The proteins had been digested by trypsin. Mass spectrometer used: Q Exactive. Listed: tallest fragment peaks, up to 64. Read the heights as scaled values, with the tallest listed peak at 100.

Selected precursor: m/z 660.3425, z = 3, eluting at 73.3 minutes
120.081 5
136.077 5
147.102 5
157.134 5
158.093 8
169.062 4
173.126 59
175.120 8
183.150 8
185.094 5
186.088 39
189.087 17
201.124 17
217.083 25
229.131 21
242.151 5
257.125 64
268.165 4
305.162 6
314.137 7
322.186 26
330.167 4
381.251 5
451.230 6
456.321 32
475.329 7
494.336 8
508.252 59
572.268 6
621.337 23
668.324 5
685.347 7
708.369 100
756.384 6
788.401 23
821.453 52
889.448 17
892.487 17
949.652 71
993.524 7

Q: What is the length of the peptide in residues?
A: 18 residues in total.

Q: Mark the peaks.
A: 175.12 y(1) +R, 322.19 y(2) +F, 451.23 y(3) +E, 508.25 y(4) +G, 621.34 y(5) +I, 708.37 y(6) +S, 821.45 y(7) +I, 892.49 y(8) +A, 217.08 b(2) +SE, 330.17 b(3) +I, 572.27 b(5) +QN, 685.35 b(6) +L, 756.38 b(7) +A, 158.09 y(1)-NH3, 305.16 y(2)-NH3, 668.32 b(6)-NH3, 189.09 a(2), 201.12 IS internal, 242.15 IQ internal, 120.08 imm(F)

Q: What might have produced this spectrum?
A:
1. SEIQNLATETAISIGEFR | 99%